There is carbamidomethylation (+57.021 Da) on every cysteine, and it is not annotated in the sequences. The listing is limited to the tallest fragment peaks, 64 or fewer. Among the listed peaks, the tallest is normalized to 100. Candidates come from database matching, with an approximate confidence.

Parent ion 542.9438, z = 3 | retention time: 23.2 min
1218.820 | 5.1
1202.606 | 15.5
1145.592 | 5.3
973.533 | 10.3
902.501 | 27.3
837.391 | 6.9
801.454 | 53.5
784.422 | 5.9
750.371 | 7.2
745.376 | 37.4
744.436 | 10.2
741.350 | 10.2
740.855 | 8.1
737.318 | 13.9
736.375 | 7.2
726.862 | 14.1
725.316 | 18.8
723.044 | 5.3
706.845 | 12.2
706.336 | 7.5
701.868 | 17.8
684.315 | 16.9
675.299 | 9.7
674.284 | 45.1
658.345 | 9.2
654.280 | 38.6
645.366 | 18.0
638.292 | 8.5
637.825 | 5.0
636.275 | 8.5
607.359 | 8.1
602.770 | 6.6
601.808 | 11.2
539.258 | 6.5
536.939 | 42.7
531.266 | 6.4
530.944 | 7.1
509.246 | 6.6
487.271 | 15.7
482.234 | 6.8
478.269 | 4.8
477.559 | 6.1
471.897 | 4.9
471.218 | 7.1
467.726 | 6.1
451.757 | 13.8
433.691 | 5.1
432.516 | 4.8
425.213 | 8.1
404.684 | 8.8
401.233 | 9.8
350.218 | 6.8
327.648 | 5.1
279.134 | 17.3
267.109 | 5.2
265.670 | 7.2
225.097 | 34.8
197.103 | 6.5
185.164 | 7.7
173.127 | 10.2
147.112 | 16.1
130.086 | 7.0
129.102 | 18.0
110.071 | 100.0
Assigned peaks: {"y1+": 147.11, "y4++": 265.67, "y5+": 645.37, "y6+": 744.44, "y7+": 801.45, "y7++": 401.23, "y8+": 902.50, "y8++": 451.76, "y9+": 973.53, "y9++": 487.27, "y11+": 1145.59, "y12+": 1202.61, "y12++": 601.81, "y13++": 658.35, "y14++": 701.87, "y15++": 745.38, "b2+": 225.10, "b4+": 425.21, "b5+": 482.23, "b6+": 539.26, "b7+": 654.28, "b7++": 327.65, "b8+": 725.32, "b14++": 684.32, "b15++": 740.86, "y1-H2O+": 129.10, "y1-NH3+": 130.09, "y7-NH3+": 784.42, "y9-H2O++": 478.27, "y15-H2O++": 736.38, "b7-H2O+": 636.28, "b9-H2O++": 404.68, "a2+": 197.10, "precursor-H2O+++": 536.94, "imm H": 110.07, "b15++ iso1": 741.35}
Putative peptide: HSSLGGDATGVDRNIK, very high
Modified residues: none
Molecular formula: C66H111N23O25
Backbone bonds with an ion: 14 of 15
Protein: SEC23-interacting protein (SEC23IP, Q9Y6Y8)
Taxon: Homo sapiens
Precursor neutral mass: 1625.810 Da
Order not fixed by the main ion series: R13-N14

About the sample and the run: Sample species: Homo sapiens. Fragmentation = HCD.